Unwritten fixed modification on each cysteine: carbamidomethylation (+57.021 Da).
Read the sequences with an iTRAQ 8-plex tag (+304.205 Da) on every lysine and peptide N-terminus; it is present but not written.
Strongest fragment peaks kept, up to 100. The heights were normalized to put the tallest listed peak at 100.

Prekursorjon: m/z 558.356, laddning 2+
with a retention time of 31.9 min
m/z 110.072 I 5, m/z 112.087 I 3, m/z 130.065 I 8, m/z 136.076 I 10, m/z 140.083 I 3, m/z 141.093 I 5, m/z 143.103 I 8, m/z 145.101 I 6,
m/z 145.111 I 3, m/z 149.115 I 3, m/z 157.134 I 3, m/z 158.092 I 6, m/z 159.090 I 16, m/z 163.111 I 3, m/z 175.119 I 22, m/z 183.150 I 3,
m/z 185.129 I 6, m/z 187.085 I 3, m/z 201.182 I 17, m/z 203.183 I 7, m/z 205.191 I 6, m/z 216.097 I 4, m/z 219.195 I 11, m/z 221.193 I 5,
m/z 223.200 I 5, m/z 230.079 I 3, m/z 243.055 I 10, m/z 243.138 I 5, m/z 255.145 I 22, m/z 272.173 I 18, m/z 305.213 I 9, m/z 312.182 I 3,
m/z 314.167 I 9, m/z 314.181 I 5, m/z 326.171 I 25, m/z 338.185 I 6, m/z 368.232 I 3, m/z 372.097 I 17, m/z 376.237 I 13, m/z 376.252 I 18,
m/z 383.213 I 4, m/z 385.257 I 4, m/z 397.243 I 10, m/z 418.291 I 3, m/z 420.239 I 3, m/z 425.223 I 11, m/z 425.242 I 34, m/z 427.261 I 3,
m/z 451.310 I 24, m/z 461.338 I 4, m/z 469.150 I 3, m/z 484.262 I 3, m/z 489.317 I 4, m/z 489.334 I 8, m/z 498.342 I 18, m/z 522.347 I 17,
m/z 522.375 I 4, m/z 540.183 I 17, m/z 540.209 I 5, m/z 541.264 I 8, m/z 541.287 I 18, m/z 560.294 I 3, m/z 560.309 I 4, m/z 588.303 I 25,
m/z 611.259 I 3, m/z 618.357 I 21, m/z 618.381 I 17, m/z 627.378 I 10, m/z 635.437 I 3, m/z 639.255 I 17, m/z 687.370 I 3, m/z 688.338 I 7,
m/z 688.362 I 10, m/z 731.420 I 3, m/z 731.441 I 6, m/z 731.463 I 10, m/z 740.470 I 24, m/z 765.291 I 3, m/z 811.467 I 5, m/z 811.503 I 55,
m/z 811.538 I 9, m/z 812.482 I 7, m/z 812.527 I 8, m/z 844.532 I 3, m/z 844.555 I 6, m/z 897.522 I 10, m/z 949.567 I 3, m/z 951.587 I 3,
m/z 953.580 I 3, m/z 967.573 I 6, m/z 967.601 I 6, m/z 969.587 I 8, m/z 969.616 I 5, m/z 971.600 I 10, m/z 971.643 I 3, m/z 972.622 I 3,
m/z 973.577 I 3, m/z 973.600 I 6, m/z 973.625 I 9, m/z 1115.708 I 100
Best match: ALEIIPR
Match confidence: 99%
Alternatives: n/a
PTMs: only the fixed ones
Bonds covered: 6 of 6
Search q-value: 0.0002
Taxon: Felis catus
Order not fixed by the main ion series: none
Annotated peaks: 1115.708: p, 740.470: y6, 175.119: y1, 255.145: y2-NH3, 272.173: y2, 498.342: y4, 376.252: b1, 618.381: b3, 731.463: b4, 627.378: y5, 305.213: tag ion, 489.334: b2, 158.092: y1-NH3, 844.555: b5, 461.338: a2, 385.257: y3, 112.087: imm R-NH3, 368.232: y3-NH3

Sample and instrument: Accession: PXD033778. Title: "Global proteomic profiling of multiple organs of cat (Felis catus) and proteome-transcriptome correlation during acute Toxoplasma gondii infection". The sample was prepared from Felis catus. Experimental condition: time: 7 days post-infection. Protein digestion was performed with trypsin. MS/MS acquired on TripleTOF 5600.